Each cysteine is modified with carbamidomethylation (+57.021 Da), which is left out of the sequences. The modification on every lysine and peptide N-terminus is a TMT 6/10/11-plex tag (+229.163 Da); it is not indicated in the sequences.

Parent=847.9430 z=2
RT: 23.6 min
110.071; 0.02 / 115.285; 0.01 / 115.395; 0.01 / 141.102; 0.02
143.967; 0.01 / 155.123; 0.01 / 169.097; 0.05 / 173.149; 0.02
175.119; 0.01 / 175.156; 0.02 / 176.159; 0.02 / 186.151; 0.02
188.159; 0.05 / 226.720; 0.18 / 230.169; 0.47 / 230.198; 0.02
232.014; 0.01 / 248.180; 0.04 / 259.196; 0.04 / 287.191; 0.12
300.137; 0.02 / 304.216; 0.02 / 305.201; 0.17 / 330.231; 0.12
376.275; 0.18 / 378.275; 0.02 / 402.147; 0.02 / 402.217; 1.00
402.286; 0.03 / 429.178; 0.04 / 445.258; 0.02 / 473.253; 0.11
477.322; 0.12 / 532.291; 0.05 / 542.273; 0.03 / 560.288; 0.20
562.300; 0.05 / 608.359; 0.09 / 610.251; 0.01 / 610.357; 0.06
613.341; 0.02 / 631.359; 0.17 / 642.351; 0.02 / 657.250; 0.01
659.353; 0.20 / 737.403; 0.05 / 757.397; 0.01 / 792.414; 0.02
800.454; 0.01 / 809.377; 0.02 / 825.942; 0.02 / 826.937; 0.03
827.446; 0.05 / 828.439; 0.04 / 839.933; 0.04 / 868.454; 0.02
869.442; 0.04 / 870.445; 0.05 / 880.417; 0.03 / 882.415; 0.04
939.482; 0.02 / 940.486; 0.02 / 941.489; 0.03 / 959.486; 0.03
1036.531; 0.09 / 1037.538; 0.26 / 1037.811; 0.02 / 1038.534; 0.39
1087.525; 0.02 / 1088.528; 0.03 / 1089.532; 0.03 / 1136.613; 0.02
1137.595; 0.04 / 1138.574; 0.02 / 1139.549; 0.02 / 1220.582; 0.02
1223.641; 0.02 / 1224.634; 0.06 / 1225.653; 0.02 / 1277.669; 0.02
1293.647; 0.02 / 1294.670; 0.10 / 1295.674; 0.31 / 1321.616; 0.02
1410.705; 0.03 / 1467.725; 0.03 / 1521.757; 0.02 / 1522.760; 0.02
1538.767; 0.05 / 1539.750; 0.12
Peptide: GN[Deamidated]ASVPAMEMTK
Posterior probability: 99%
PTMs: deamidation on N2 | Mass error: -4.1 ppm | Backbone bonds with an ion: 11 of 11 | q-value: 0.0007 | Order not fixed by the main ion series: none
Assigned peaks:
230.169,whole tag
259.196,a1
287.191,b1
300.137,PAM internal
376.275,y1
402.217,b2
429.178,PAME internal
445.258,a3
473.253,b3
477.322,y2
532.291,a4
542.273,b4-H2O
560.288,b4
608.359,y3
631.359,a5
659.353,b5
737.403,y4
827.446,b7
828.439,b7 iso1
939.482,y6
940.486,y6 iso1
1036.531,y7
1087.525,b9

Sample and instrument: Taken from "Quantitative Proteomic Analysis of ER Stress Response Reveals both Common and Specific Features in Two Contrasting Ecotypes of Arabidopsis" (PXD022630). The biological source of the sample is Arabidopsis thaliana. Recorded for this sample: material: whole seedlings. Proteins were subjected to digestion with trypsin. For these measurements the instrument was Q Exactive and fragmentation was done by HCD.